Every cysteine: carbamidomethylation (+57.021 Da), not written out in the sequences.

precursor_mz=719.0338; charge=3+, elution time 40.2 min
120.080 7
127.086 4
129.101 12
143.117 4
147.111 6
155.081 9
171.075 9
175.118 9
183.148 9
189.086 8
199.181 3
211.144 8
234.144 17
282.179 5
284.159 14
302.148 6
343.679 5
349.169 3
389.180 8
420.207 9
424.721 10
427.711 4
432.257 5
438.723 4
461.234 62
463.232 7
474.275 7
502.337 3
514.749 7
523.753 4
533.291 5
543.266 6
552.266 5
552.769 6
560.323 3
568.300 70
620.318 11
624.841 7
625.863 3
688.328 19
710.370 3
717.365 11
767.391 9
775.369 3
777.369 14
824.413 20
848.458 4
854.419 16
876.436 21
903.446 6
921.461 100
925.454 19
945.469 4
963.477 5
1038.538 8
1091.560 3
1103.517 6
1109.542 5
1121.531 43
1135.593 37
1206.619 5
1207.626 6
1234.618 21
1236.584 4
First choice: KGFVQCGVSTGIPGFSIADSK [99%]
Modifications: only the fixed ones
Elemental formula: C95H151N25O30S
Error: +0.8 ppm
Matched intensity: 62%
Observed mass: 2154.080 Da
Stretches of unproven order: K1-V4, C6-G7
Explained peaks: 120.08 -> imm(F); 127.09 -> internal PG-CO; 129.10 -> y1-H2O; 147.11 -> y1; 155.08 -> internal PG; 171.08 -> internal ST-H2O; 183.15 -> internal IP-CO; 189.09 -> internal ST; 211.14 -> internal IP; 234.14 -> y2; 302.15 -> y6-NH3^2+; 349.17 -> y3; 389.18 -> internal PGFS; 420.21 -> y4; 432.26 -> b4; 438.72 -> b8^2+; 461.23 -> y9^2+; 523.75 -> b10-H2O^2+; 533.29 -> y5; 552.27 -> b11-H2O^2+; 552.77 -> b11-NH3^2+; 560.32 -> b5; 620.32 -> y6; 767.39 -> y7; 777.37 -> b7; 824.41 -> y8; 876.44 -> b8; 903.45 -> y9-H2O; 921.46 -> y9; 945.47 -> b9-H2O; 963.48 -> b9; 1091.56 -> y11; 1103.52 -> b11-H2O; 1121.53 -> b11; 1206.62 -> a12; 1207.63 -> a12 isotope; 1234.62 -> b12

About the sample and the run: The proteins were cleaved with trypsin. The spectra come from Orbitrap Exploris 480, and fragmentation was by HCD.